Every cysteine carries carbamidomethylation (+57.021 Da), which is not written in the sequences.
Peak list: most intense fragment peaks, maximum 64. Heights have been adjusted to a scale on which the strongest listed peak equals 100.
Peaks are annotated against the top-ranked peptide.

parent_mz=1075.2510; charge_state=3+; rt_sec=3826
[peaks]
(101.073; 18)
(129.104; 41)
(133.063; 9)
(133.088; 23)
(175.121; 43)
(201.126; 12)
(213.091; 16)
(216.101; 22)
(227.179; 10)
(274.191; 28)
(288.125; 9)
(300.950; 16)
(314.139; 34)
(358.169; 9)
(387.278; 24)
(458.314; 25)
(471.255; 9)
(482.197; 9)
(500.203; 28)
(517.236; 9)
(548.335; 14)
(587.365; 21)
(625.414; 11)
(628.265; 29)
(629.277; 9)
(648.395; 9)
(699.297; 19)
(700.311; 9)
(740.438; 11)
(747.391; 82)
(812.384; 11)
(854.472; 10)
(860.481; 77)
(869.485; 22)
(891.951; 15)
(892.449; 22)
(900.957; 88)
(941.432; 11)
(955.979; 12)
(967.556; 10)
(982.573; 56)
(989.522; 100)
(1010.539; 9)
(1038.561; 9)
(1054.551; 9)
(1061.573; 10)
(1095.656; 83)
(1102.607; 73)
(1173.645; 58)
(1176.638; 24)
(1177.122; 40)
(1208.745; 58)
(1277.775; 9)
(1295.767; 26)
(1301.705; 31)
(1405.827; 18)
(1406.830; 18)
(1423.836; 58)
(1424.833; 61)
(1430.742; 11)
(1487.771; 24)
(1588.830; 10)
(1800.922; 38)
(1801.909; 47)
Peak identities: 175.121 (y1); 274.191 (y2); 387.278 (y3); 458.314 (y4); 587.365 (y5); 747.391 (y6); 860.481 (y7); 989.522 (y8); 1102.607 (y9); 1173.645 (y10); 1301.705 (y11); 1430.742 (y12); 1487.771 (y13); 1588.830 (y14); 1800.922 (y16); 900.957 (y16^2); 625.414 (b6); 740.438 (b7); 869.485 (b8); 982.573 (b9); 1095.656 (b10); 548.335 (b10^2); 1208.745 (b11); 1295.767 (b12); 648.395 (b12^2); 1423.836 (b13); 1061.573 (b20^2); 891.951 (y16-H2O^2); 892.449 (y16-NH3^2); 955.979 (y17-H2O^2); 1277.775 (b12-H2O); 1405.827 (b13-H2O); 201.126 (internal-LS); 213.091 (internal-PD); 216.101 (internal-SQ); 227.179 (internal-LL); 288.125 (internal-TGE); 314.139 (internal-PDT); 358.169 (internal-IDE); 471.255 (internal-IDEL); 500.203 (internal-PDTGE); 628.265 (internal-PDTGEQ); 101.073 (immonium Q); 1406.830 (b13-H2O+i); 1424.833 (b13+i)
Sequence: KLGVNIDELLLSQPDTGEQALEICEALVR
Estimated confidence: secure, 99%
Molecular formula: C139H235N37O48S; Error: +15.7 ppm; Bonds covered: 22 of 28; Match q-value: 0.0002; Protein: Protein RecA (recA, A0A1D2LR48); Position in protein: 104-132; Protein's organism: Brochothrix thermosphacta; Observed mass: 3222.731 Da

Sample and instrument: Protease: trypsin. The spectra come from Q Exactive HF-X, and fragmentation was by HCD.